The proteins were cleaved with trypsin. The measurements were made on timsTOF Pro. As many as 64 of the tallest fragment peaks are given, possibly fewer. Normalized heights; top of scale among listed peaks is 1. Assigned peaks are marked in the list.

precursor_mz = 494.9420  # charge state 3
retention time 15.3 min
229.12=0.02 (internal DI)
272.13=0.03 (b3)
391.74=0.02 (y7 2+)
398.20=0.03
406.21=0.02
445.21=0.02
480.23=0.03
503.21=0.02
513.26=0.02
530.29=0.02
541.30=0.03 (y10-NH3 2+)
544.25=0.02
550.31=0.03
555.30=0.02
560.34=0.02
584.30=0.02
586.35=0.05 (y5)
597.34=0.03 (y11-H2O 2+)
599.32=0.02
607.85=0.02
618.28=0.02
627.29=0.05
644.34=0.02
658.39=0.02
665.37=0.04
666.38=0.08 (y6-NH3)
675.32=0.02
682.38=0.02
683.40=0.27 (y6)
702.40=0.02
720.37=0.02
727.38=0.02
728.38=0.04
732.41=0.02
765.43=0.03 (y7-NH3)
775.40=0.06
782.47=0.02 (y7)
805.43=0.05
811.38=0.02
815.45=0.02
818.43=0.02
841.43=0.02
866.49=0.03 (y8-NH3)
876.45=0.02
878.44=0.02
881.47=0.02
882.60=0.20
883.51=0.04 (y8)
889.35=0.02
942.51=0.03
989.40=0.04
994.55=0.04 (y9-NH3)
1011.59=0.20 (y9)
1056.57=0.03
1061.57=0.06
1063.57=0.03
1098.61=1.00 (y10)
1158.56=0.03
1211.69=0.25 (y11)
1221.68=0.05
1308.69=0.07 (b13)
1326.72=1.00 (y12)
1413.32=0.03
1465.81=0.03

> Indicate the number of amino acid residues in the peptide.
The peptide has 14 residues.

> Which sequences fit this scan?
GVDISQTVPGTRPR
Estimated probability: 99%